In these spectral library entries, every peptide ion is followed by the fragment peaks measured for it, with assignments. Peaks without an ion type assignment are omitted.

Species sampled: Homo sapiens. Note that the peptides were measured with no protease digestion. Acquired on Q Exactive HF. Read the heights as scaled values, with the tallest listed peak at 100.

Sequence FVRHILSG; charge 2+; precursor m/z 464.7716
120.081 / 5 (immonium F); 163.072 / 14 (y2); 173.129 / 1 (internal-LS-CO); 199.181 / 2 (internal-IL-CO); 201.124 / 5 (internal-LS)
219.150 / 4 (a2); 227.176 / 1 (internal-IL); 258.146 / 2 (y3-H2O); 276.156 / 5 (y3); 403.246 / 7 (b3)
512.311 / 4 (a4); 523.279 / 1 (b4-NH3); 540.306 / 80 (b4); 625.395 / 50 (a5); 636.364 / 1 (b5-NH3)
653.390 / 100 (b5); 682.401 / 11 (y6); 738.480 / 29 (a6); 766.475 / 49 (b6); 781.470 / 4 (y7)
825.511 / 1 (a7); 835.496 / 7 (b7-H2O); 853.506 / 15 (b7); 928.538 / 35 (precursor)
Confidence: secure, 99%